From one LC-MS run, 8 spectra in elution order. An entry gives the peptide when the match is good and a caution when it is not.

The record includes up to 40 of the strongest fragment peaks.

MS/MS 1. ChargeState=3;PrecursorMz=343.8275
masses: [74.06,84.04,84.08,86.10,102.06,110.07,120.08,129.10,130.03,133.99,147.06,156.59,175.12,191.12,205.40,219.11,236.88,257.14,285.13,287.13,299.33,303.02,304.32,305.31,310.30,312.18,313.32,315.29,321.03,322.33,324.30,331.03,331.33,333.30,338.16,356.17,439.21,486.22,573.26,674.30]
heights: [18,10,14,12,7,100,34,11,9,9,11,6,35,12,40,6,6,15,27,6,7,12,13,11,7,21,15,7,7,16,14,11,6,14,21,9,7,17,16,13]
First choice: HFATSC(+71.04)HR (fairly confident, 90%)
Formula: C43H64N16O12S | Explained intensity: 57% | Residues the ladder does not order: H1-F2
Labelled peaks: {"74.06": "immonium T", "110.07": "immonium H", "120.08": "immonium F", "156.59": "y2++", "175.12": "y1", "191.12": "int FA-CO", "219.11": "int FA", "257.14": "a2", "285.13": "b2", "287.13": "y4++", "312.18": "y2", "338.16": "b3-H2O", "356.17": "b3", "439.21": "b4-H2O", "486.22": "y3", "573.26": "y4", "674.30": "y5"}

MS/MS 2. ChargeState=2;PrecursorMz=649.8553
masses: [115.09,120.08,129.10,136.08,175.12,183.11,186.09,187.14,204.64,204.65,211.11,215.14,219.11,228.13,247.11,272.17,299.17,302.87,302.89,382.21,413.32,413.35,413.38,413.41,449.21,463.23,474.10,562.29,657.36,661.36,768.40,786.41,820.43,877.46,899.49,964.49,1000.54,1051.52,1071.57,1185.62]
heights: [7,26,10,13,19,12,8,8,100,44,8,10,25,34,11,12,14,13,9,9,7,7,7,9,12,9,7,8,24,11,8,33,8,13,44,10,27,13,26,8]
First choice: INATLETK(+27.99)QPR (leaning, 80%) / INATLET(+27.99)KQPR (doubtful, 5%)
Labelled peaks for the leading candidate: {"175.12": "y1", "211.11": "b2-NH3", "228.13": "b2", "272.17": "y2", "299.17": "b3", "382.21": "b4-H2O", "657.36": "y5", "768.40": "y6-H2O", "786.41": "y6", "1000.54": "y8", "1071.57": "y9", "1185.62": "y10"}

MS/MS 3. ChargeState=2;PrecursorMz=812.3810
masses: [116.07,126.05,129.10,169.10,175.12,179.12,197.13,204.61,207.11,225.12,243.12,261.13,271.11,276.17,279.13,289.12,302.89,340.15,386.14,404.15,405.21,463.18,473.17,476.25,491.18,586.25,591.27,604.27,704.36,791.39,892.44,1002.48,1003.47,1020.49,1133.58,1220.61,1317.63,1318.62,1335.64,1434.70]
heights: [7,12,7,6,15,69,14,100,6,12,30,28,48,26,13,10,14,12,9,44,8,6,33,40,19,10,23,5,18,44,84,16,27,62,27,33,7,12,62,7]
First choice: (+42.01)-M(+15.99)VDSLQTSLDAETR (fairly confident, 90%)
Formula: C65H110N18O28S | Explained intensity: 73% | Residues the ladder does not order: none
Labelled peaks: {"175.12": "y1", "225.12": "b2-CH4SO", "261.13": "a2", "271.11": "b2-H2O", "276.17": "y2", "289.12": "b2", "340.15": "b3-CH4SO", "386.14": "b3-H2O", "404.15": "b3", "405.21": "y3", "463.18": "a4", "473.17": "b4-H2O", "476.25": "y4", "491.18": "b4", "586.25": "b5-H2O", "591.27": "y5", "604.27": "b5", "704.36": "y6", "791.39": "y7", "892.44": "y8", "1002.48": "y9-H2O", "1003.47": "y9-NH3", "1020.49": "y9", "1133.58": "y10", "1220.61": "y11", "1317.63": "y12-H2O", "1318.62": "y12-NH3", "1335.64": "y12", "1434.70": "y13"}

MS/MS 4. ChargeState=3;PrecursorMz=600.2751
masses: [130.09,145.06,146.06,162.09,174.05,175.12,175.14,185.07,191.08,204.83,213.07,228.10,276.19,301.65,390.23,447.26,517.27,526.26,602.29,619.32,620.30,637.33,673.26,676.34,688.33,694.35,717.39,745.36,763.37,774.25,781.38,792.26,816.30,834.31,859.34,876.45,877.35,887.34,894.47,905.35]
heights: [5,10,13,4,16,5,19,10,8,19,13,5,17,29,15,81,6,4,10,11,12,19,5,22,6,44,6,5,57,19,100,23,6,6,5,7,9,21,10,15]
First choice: GPVGSQVATPLAAFTSDK with an iron(III) ion in place of three protons (+52.911 Da) (unlocalised) (doubtful, 30%)
Labelled peaks: {"130.09": "y1-NH3", "526.26": "b6", "774.25": "y7-H2O", "792.26": "y7", "876.45": "b10-H2O", "887.34": "y8-H2O", "894.47": "b10", "905.35": "y8"}

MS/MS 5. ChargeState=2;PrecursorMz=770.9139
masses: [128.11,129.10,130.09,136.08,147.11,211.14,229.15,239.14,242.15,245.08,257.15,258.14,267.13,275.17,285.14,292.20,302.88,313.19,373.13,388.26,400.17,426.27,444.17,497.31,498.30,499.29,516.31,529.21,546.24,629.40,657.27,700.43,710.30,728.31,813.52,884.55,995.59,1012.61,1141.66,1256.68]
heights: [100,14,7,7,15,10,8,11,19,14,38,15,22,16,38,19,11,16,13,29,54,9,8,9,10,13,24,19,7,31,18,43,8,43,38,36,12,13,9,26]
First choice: (+42.01)-IEDEQALALQLQK (fairly confident, 90%)
Formula: C67H113N17O24 | Explained intensity: 90% | Residues the ladder does not order: I1-E2
Labelled peaks: {"128.11": "a1", "129.10": "y1-H2O", "130.09": "y1-NH3", "147.11": "y1", "242.15": "int LQ", "245.08": "int ED", "257.15": "a2", "258.14": "y2-NH3", "267.13": "b2-H2O", "275.17": "y2", "285.14": "b2", "313.19": "int QAL", "373.13": "int DEQ", "388.26": "y3", "400.17": "b3", "426.27": "int LALQ", "444.17": "int DEQA", "498.30": "y4-H2O", "499.29": "y4-NH3", "516.31": "y4", "529.21": "b4", "629.40": "y5", "657.27": "b5", "700.43": "y6", "710.30": "b6-H2O", "728.31": "b6", "813.52": "y7", "884.55": "y8", "995.59": "y9-NH3", "1012.61": "y9", "1141.66": "y10", "1256.68": "y11"}

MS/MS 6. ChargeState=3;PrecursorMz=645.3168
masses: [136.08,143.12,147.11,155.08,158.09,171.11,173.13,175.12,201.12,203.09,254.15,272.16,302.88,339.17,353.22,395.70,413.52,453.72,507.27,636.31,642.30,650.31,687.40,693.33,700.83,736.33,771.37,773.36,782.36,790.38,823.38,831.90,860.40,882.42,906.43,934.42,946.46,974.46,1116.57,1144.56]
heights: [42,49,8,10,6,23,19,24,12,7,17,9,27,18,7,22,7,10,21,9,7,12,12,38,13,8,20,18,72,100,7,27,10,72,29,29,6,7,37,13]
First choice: no confident match

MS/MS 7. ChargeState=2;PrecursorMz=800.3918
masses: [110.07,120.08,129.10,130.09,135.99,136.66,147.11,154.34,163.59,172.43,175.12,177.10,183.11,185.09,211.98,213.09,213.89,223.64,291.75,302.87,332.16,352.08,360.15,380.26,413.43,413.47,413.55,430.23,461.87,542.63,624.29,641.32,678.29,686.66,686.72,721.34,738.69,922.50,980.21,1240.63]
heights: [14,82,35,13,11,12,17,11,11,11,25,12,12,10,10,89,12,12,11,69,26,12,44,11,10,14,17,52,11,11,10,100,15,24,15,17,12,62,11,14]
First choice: (+26.02)-EGFFGNPLAPNPADK (tentative, 40%)
Labelled peaks: {"120.08": "immonium F", "129.10": "y1-H2O", "130.09": "y1-NH3", "147.11": "y1", "185.09": "a2", "213.09": "b2", "332.16": "a3", "360.15": "b3", "430.23": "y4", "624.29": "y6-NH3", "641.32": "y6", "678.29": "b6", "922.50": "y9", "1240.63": "y12"}

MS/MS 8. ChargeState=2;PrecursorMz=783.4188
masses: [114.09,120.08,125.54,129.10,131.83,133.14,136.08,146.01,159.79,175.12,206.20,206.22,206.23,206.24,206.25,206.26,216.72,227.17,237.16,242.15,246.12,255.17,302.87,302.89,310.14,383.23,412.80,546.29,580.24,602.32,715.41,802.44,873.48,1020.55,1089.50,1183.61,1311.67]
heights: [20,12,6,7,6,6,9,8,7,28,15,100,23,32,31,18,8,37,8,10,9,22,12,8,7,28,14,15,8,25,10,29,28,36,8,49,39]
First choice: (+42.01)-VIQYFASIAAIGDR (leaning, 80%)
Labelled peaks: {"114.09": "a1", "120.08": "immonium F", "136.08": "immonium Y", "175.12": "y1", "227.17": "a2", "237.16": "b2-H2O", "242.15": "int IQ", "255.17": "b2", "383.23": "b3", "546.29": "b4", "602.32": "y6", "715.41": "y7", "802.44": "y8", "873.48": "y9", "1020.55": "y10", "1183.61": "y11", "1311.67": "y12"}

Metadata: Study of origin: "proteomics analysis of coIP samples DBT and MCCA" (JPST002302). The sample derives from Mus musculus. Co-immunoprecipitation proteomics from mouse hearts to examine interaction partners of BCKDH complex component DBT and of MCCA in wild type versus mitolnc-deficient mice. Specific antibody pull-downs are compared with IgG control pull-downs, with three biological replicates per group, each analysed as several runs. Sample details: treatment: IgG control pull-down. The proteins had been digested by trypsin. MS2 spectra: HCD, acquired on Q Exactive.